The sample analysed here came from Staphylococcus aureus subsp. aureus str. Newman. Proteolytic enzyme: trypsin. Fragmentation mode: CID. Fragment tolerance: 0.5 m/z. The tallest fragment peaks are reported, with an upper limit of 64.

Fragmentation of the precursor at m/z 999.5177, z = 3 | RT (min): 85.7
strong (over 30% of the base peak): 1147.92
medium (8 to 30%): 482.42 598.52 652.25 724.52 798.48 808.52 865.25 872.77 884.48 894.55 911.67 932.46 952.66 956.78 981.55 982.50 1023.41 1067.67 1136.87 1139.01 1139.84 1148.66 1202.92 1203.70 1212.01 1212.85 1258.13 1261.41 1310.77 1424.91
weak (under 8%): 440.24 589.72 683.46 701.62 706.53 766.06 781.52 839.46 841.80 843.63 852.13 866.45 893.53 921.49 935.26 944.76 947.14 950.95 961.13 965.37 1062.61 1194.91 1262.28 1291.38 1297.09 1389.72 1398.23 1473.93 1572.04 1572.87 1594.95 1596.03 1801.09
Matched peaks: {"y_4": 482.42, "y_10(2+)": 598.52, "y_6-H2O": 706.53, "y_6": 724.52, "y_21(3+)": 808.52, "y_7": 839.46, "y_23(3+)": 865.25, "y_25(3+)": 932.46, "y_8": 952.66, "b_18-H2O(2+)": 956.78, "y_17(2+)": 961.13, "b_19(2+)": 1023.41, "y_9": 1067.67, "y_20-H2O(2+)": 1139.01, "y_20(2+)": 1147.92, "y_21-H2O(2+)": 1202.92, "y_21(2+)": 1212.01, "b_23(2+)": 1258.13, "y_22(2+)": 1261.41, "y_23(2+)": 1297.09, "y_11": 1310.77, "y_25(2+)": 1398.23, "y_12": 1424.91, "b_14": 1473.93, "y_14": 1594.95, "y_14 isotope": 1596.03}
Call: SDSDAVKPYINIVAVNDKDLDNKTYAK
Confidence: 0.75
Runners-up: SNSDAVKPYINIVAVNDKDLDNKTYAK picked at isotope +1 (prob. 0.15)
More than one peptide fits the precursor and some of the fragments.